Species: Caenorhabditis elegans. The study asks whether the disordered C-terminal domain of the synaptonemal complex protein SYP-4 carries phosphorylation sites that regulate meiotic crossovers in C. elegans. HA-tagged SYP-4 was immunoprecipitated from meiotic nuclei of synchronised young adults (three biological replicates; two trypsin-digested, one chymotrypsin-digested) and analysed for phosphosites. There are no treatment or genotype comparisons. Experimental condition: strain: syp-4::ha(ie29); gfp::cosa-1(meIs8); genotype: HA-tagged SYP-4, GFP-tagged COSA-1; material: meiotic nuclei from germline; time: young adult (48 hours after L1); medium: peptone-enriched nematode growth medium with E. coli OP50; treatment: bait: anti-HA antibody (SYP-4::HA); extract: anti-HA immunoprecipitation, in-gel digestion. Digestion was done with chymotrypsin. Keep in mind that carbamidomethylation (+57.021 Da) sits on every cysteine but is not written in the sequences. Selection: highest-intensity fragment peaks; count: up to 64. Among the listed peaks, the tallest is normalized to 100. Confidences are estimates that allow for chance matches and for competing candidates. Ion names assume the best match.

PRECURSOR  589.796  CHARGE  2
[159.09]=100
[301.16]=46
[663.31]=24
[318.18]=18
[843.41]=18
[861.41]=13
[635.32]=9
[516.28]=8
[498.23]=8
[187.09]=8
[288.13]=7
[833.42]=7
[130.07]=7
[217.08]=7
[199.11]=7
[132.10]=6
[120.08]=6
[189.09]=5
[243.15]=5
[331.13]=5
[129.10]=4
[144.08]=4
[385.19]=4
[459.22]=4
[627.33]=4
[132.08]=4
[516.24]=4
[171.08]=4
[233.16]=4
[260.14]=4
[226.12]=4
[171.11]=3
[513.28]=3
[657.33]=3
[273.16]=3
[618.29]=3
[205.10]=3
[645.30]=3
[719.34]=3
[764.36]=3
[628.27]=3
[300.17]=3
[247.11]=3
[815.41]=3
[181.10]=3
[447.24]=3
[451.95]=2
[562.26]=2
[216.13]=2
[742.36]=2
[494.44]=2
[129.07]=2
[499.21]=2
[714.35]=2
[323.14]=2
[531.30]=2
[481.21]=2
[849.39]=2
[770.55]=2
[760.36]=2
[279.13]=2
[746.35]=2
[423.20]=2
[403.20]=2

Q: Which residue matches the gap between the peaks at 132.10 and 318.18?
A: Here the gap is 186.08, a match for tryptophan (W) with its residue mass of 186.08.

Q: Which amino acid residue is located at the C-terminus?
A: L/I, that is, leucine or isoleucine.

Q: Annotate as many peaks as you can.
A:
ion	m/z
y_1	132.10
y_2	318.18
y_4	516.28
b_2	217.08
b_3	331.13
b_4	459.22
b_5	516.24
b_6	663.31
b_7	760.36
b_8	861.41
b_5-H2O	498.23
b_5-NH3	499.21
b_6-H2O	645.30
b_7-H2O	742.36
b_8-H2O	843.41
a_2	189.09
a_6	635.32
a_8	833.42
int. PT-CO	171.11
int. PT-H2O	181.10
int. PT	199.11
int. GF	205.10
int. NK	243.15
int. TW-CO	260.14
int. TW	288.13
int. NKG	300.17
int. PTW	385.19
int. GFPT	403.20
int. NKGF	447.24
imm F	120.08
imm W	159.09

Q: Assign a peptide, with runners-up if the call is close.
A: TDNKGFPTWL [99%]

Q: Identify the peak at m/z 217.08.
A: The peak at m/z 217.08 is b_2: the first 2 residues (TD), charge 1+.